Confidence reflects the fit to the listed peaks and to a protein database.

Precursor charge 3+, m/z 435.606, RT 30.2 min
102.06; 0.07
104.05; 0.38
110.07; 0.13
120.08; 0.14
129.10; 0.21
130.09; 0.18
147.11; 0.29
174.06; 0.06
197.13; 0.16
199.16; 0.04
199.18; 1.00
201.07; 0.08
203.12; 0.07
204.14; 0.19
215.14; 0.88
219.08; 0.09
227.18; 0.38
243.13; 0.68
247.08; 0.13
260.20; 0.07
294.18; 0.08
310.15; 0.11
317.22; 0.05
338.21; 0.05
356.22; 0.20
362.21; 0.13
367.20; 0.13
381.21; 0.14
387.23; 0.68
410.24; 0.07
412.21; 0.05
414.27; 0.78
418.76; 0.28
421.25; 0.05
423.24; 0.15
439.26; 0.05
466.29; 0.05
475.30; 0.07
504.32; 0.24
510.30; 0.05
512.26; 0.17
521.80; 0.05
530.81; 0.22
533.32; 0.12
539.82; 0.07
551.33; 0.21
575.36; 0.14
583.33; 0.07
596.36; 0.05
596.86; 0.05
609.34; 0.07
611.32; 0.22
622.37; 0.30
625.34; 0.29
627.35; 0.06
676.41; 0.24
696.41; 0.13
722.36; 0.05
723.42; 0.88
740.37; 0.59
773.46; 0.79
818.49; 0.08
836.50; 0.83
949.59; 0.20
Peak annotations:
- 147.11: y(1) +K
- 204.14: y(2) +G
- 317.22: y(3) +L
- 414.27: y(4) +P
- 551.33: y(5) +H
- 622.37: y(6) +A
- 723.42: y(7) +T
- 362.21: y(7)(2+)
- 836.50: y(8) +L
- 418.76: y(8)(2+)
- 949.59: y(9) +I
- 475.30: y(9)(2+)
- 539.82: y(10)(2+) +E
- 596.36: y(11)(2+) +L
- 227.18: b(2) +IL
- 356.22: b(3) +E
- 129.10: y(1)-H2O
- 130.09: y(1)-NH3
- 818.49: y(8)-H2O
- 410.24: y(8)-NH3(2+)
- 466.29: y(9)-H2O(2+)
- 530.81: y(10)-H2O(2+)
- 338.21: b(3)-H2O
- 199.18: a(2)
- 197.13: internal-LT-H2O
- 215.14: internal-LT
- 243.13: internal-LE
- 310.15: internal-TAH
- 423.24: internal-LTAH
- 102.06: imm(E)
- 110.07: imm(H)
- 596.86: y(11)(2+) 13C
Putative IDs: {"ILEILTAHPLGK": 0.99}
Formula: C61H105N15O16
Theoretical neutral mass: 1303.7864 Da
Matched intensity: 62%
Probable co-eluting peptide: MDLMSFK (2+, m/z 436.21): b(2) 247.08, y(2) 294.18, y(3) 381.21, y(4) 512.26, y(5) 625.34, y(6) 740.37

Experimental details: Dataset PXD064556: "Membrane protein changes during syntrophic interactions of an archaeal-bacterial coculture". Organisms in this study: Nitratidesulfovibrio vulgaris str. Hildenborough and Methanococcus maripaludis S2. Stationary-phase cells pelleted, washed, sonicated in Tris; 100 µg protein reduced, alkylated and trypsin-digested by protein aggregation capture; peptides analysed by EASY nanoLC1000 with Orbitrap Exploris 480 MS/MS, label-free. Experimental condition: material: whole cells; medium: CCMA medium, anaerobic, 37 °C; time: stationary phase. Digest: trypsin. Instrument: Orbitrap Exploris 480, HCD.